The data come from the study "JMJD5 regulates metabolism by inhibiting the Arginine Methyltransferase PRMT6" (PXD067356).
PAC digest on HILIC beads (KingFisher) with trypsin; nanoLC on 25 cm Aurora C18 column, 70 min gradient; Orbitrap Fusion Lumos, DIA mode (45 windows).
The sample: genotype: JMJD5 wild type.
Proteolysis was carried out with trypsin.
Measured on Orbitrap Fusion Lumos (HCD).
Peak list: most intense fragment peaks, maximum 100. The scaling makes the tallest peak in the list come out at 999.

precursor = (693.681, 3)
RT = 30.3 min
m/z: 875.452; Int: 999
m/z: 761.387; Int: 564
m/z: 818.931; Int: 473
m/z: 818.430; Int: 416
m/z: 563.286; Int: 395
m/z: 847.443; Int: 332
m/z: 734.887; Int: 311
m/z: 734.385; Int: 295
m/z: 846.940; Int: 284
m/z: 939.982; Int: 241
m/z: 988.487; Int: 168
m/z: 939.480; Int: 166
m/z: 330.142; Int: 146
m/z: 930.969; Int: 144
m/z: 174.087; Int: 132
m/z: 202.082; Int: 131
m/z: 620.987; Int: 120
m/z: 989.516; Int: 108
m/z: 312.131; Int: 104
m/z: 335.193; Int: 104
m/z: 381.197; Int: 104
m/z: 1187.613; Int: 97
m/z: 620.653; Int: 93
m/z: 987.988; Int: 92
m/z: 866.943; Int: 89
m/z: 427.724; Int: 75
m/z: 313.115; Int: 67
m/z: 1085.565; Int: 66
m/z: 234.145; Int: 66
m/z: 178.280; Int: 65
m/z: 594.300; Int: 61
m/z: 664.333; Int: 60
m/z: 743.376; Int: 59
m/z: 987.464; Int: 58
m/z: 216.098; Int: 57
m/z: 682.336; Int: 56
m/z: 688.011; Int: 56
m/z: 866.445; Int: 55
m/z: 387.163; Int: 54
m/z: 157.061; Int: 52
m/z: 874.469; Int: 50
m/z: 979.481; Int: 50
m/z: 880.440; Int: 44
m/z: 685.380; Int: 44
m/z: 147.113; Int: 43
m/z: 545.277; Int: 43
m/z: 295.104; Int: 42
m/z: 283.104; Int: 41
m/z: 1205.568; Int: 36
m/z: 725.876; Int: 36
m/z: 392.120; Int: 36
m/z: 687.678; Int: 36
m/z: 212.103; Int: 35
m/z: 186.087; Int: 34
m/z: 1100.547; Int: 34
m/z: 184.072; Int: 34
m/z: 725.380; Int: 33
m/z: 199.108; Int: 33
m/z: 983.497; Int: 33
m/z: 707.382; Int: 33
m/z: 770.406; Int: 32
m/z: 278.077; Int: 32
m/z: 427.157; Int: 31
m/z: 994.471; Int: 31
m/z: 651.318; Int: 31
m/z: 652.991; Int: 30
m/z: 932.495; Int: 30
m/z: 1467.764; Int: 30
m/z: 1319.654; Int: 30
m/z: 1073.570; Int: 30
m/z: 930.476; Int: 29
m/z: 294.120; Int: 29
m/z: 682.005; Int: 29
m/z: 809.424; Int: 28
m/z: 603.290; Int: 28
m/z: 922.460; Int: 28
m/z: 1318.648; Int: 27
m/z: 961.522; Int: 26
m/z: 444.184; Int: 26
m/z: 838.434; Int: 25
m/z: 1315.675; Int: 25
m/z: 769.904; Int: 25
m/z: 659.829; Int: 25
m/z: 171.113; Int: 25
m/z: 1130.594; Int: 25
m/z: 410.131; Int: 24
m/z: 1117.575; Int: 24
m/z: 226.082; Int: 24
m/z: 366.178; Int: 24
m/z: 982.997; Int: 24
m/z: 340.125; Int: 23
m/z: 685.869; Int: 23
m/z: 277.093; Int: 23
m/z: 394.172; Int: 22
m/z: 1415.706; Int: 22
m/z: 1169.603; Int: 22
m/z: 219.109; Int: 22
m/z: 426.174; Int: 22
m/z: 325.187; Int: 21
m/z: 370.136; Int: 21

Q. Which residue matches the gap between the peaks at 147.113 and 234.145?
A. For a gap of 87.032, the match is serine (S), with residue mass 87.032.

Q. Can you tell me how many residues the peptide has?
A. A total of 20 residues.

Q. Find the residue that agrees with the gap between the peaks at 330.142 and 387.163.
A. With a residue mass of 57.021, glycine (G) matches the gap of 57.021.

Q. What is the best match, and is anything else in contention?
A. NSQGGPAPREPNLPTPMTSK
Probability: 0.99

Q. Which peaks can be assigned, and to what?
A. 147.113 y1, 171.113 int PT-CO, 174.087 a2, 184.072 b2-H2O, 186.087 int QG, 199.108 int PT, 202.082 b2, 212.103 int PN, 216.098 int SQ, 234.145 y2, 312.131 b3-H2O, 313.115 b3-NH3, 325.187 int PNL, 330.142 b3, 335.193 y3, 370.136 b4-NH3, 381.197 y7++, 387.163 b4, 426.174 b5-H2O, 427.157 b5-NH3, 444.184 b5, 545.277 y5-H2O, 563.286 y5, 594.300 int PREPN, 603.290 b12++, 651.318 b13-NH3++, 659.829 b13++, 664.333 y6, 687.678 p-H2O+++, 688.011 p-NH3+++, 707.382 int PREPNL, 725.380 y13-H2O++, 725.876 y13-NH3++, 734.385 y13++, 734.887 y13++ isotope, 743.376 y7-H2O, 761.387 y7, 769.904 y14++, 770.406 y14++ isotope, 809.424 y15-H2O++, 818.430 y15++, 818.931 y15++ isotope, 838.434 y16-NH3++, 846.940 y16++, 847.443 y16++ isotope, 866.445 y17-H2O++, 866.943 y17-NH3++, 874.469 y8, 875.452 y17++, 930.476 y18-H2O++, 930.969 y18-NH3++, 939.480 y18++, 939.982 y18++ isotope, 982.997 y19++, 983.497 y19++ isotope, 994.471 b10, 1085.565 y10, 1205.568 b12, 1318.648 b13, 1319.654 b13 isotope, 1415.706 b14, 1467.764 y13

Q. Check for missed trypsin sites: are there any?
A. Number missed: 1, directly after R9.

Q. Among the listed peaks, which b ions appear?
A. b2, b3, b4, b5, b10, b12, b13 and b14.

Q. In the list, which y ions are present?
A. y1, y2, y3, y5, y6, y7, y8, y10, y13, y14, y15, y16, y17, y18 and y19.